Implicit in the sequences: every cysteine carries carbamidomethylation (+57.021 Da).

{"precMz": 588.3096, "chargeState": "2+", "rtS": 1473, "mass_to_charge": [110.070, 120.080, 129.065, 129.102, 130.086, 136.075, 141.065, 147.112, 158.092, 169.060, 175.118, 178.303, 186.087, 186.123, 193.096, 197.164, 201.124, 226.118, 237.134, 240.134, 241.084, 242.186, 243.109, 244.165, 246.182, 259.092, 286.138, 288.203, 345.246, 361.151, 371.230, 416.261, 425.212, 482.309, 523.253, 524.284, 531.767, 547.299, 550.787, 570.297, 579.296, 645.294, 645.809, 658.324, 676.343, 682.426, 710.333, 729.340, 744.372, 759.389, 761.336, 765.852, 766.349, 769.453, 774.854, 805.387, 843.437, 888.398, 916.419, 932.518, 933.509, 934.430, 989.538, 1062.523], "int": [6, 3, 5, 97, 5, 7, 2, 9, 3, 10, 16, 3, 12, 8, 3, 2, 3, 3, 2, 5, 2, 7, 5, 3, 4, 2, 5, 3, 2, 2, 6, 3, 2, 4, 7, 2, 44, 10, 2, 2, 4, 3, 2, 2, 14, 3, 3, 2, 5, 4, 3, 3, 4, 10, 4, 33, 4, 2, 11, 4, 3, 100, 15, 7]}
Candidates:
1) IKEEEMQIR 0.99
PTMs: none | Formula: C49H86N14O17S | Intensity explained: 48% | Bond coverage: 8 of 8 | Neutral mass: 1174.605 Da
Peak identities: 175.118 y(1); 288.203 y(2); 416.261 y(3); 547.299 y(4); 676.343 y(5); 805.387 y(6); 934.430 y(7); 1062.523 y(8); 531.767 y(8)++; 242.186 b(2); 371.230 b(3); 158.092 y(1)-NH3; 658.324 y(5)-H2O; 916.419 y(7)-H2O; 523.253 y(8)-NH3++; 579.296 parent-H2O++; 259.092 int EE

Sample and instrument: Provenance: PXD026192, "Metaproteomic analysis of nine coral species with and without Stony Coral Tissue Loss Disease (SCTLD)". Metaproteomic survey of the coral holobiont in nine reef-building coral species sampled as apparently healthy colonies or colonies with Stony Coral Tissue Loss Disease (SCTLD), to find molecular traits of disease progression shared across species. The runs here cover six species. Conditions of this sample: organism: Meandrina meandrites; material: coral nubbin (tissue with skeleton). Protein cleavage by trypsin. The peptides were measured on Orbitrap Fusion Lumos.